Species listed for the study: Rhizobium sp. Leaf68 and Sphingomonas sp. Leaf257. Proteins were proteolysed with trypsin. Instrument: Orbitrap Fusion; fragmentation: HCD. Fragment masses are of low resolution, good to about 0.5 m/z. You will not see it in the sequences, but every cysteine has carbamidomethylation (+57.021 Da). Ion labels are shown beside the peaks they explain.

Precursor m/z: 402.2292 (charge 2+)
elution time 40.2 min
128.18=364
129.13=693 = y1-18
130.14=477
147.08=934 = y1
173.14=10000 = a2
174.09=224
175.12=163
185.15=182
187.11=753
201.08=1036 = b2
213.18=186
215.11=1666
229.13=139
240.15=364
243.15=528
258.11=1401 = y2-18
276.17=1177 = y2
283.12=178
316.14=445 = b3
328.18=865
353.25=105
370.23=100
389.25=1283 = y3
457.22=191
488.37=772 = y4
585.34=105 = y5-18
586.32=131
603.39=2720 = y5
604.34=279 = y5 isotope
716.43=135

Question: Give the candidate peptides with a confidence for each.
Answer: SLDVLEK (0.99)

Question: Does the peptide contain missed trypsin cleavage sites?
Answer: No missed sites.